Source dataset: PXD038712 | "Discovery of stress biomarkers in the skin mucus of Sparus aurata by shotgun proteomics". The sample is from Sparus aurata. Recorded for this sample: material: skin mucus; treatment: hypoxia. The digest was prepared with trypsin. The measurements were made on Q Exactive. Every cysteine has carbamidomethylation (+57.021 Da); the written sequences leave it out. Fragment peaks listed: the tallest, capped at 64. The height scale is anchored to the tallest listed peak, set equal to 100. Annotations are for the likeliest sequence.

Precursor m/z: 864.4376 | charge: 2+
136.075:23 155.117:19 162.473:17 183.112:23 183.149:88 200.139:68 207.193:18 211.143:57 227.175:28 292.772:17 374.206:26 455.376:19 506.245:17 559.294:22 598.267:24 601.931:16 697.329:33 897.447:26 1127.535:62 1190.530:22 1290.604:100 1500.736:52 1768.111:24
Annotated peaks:
598.27 → y4
697.33 → y5 +V
897.45 → y7 +SI
1127.54 → y9 +TE
1290.60 → y10 +Y
1500.74 → y12 +PI
200.14 → a2
183.15 → LP-CO internal
211.14 → LP internal
374.21 → PIY internal
136.08 → imm(Y)
Shortlist:
1. NLPIYTESIVEMYR 90%
Matched intensity: 69%; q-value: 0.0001; Protein: Myosin-10-like (myh14, A0A671X9Y8); Protein's organism: Sparus aurata; Order not shown by the fragments: N1-L2, P3-I4, T6-E7, S8-I9, E11-R14